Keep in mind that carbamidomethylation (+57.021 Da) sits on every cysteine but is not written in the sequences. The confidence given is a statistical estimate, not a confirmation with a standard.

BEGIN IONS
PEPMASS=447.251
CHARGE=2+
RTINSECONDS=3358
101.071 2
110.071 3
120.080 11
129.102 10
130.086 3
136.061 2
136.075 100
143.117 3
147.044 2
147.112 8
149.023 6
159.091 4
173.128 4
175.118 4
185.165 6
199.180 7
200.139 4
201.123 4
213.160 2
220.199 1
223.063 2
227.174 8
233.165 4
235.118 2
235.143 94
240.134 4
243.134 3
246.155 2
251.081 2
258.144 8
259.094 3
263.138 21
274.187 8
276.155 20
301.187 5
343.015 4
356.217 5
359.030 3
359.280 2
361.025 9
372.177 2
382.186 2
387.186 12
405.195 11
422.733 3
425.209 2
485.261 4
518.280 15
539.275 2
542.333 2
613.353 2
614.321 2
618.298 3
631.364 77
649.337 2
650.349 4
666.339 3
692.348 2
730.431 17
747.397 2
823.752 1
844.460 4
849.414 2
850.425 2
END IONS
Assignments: 147.112 -> y1 +K, 276.155 -> y2 +E, 405.195 -> y3 +E, 518.280 -> y4 +L, 631.364 -> y5 +L, 730.431 -> y6 +V, 263.138 -> b2 +YV, 129.102 -> y1-H2O, 130.086 -> y1-NH3, 258.144 -> y2-H2O, 387.186 -> y3-H2O, 613.353 -> y5-H2O, 235.143 -> a2, 185.165 -> int. VL-CO, 199.180 -> int. LL-CO, 213.160 -> int. VL, 227.174 -> int. LL, 243.134 -> int. LE, 356.217 -> int. LLE, 372.177 -> int. LEE, 485.261 -> int. LLEE, 136.075 -> Imm-Y
Candidates:
#1 YVLLEEK (confidence 0.99)
Formula: C42H68N8O13
Share of listed intensity explained: 77%
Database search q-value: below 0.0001
Neutral mass: 892.487 Da
Order not fixed by the main ion series: none

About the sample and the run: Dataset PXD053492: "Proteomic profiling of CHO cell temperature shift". In terms of species, the sample is from Cricetulus griseus. Sample details: strain: CHO-K1 (monoclonal antibody producing); material: cells; medium: SFM-II; treatment: temperature shift to 31 °C. For digestion, trypsin was used. Peptides were fragmented with HCD and the spectra were recorded on Orbitrap Eclipse.